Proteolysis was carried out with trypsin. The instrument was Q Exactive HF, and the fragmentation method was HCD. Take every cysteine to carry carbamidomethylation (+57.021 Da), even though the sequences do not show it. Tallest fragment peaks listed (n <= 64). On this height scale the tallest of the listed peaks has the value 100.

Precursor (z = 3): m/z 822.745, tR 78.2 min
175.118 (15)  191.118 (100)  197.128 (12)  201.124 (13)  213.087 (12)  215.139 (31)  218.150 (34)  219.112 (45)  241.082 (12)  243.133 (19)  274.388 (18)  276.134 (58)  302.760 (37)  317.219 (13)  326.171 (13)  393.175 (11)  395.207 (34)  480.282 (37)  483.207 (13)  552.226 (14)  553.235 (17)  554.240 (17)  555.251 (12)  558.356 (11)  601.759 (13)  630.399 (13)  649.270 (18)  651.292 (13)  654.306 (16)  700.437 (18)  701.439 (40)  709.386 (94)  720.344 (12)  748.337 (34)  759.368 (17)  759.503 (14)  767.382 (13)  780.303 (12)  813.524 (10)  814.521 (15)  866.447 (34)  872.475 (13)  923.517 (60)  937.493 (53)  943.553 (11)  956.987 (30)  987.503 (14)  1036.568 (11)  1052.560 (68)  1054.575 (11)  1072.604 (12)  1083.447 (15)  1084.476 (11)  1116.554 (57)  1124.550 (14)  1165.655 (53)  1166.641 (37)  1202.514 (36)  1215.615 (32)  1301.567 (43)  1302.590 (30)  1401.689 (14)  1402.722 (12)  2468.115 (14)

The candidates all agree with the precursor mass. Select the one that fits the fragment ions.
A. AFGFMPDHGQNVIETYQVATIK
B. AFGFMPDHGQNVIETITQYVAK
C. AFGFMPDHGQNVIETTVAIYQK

B. b and y ions with a match: 12 for A, 16 for B and 12 for C.

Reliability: 0.99
Labelled peaks: a(2) at 191.12, internal-TI-H2O at 197.13, y(2)-NH3 at 201.12, internal-PD at 213.09, internal-TI at 215.14, y(2) at 218.15, b(2) at 219.11, internal-IE at 243.13, b(3) at 276.13, y(3) at 317.22, internal-TQY at 393.18, y(4) at 480.28, internal-FGFM at 483.21, b(5) at 554.24, b(11)²⁺ at 601.76, internal-PDHGQN at 649.27, b(6) at 651.29, y(6) at 709.39, y(8) at 923.52, y(17)²⁺ at 956.99, y(9) at 1052.56, y(20)²⁺ at 1124.55, y(10) at 1165.66, b(11) at 1202.51, b(12) at 1301.57